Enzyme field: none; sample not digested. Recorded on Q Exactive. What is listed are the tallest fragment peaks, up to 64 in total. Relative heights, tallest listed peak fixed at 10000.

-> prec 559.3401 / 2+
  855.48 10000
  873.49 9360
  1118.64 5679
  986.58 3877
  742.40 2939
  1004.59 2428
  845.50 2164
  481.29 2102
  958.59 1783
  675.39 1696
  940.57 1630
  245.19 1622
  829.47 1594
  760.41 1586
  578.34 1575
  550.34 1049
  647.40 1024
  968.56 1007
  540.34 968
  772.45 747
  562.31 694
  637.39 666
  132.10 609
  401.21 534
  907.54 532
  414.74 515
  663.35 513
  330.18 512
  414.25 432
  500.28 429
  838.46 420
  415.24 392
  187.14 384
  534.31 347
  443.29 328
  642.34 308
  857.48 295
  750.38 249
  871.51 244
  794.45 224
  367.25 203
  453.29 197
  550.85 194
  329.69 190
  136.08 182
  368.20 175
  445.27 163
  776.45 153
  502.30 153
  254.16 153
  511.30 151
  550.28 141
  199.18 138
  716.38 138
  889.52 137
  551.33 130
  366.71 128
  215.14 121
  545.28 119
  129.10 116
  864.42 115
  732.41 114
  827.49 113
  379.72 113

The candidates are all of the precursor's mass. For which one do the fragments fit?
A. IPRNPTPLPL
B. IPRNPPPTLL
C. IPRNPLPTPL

B; IPRNPPPTLL.

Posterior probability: 0.99
Identified fragments: 855.48 -> b8-H2O | 873.49 -> b8 | 986.58 -> b9 | 1004.59 -> y9 | 845.50 -> a8 | 481.29 -> b4 | 958.59 -> a9 | 675.39 -> b6 | 245.19 -> y2 | 578.34 -> b5 | 550.34 -> parent-H2O^2+ | 647.40 -> a6 | 968.56 -> b9-H2O | 540.34 -> y5 | 772.45 -> b7 | 562.31 -> internal-PRNPP | 637.39 -> y6 | 132.10 -> y1 | 907.54 -> y8 | 187.14 -> internal-TL-CO | 443.29 -> y4 | 367.25 -> b3 | 453.29 -> a4 | 329.69 -> b6-NH3^2+ | 368.20 -> internal-PRN | 445.27 -> y8-H2O^2+ | 254.16 -> internal-PR | 889.52 -> y8-H2O | 215.14 -> internal-TL